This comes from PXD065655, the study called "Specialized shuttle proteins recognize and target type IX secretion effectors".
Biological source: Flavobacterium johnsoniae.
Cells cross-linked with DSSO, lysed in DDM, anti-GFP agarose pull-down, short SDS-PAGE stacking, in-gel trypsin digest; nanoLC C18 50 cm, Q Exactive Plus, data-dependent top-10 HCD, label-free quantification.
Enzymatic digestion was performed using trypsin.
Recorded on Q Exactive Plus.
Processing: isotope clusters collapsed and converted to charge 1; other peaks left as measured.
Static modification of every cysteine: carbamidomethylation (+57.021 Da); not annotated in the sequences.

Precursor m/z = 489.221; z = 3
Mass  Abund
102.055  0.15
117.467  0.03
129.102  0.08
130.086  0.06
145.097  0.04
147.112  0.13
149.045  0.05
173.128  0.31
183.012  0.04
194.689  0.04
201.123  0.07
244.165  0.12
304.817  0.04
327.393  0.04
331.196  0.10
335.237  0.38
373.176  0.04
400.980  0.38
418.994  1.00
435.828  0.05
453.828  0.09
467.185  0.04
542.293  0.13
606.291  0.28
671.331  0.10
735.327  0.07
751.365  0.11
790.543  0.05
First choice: TVGDGTAEEGAM[Oxidation]SPK
Reliability: confident, 99%
Modified residues: oxidation on M12 | Molecular formula: C58H96N16O26S | Monoisotopic mass: 1464.6402 Da | Explained intensity: 41% | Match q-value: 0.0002 | Neutral mass: 1464.641 Da
Annotation: 102.055 immonium E, 129.102 y1-H2O, 130.086 y1-NH3, 147.112 y1, 173.128 a2, 201.123 b2, 244.165 y2, 331.196 y3, 373.176 b4, 542.293 y6-CH4SO, 606.291 y6, 671.331 y7-CH4SO, 735.327 y7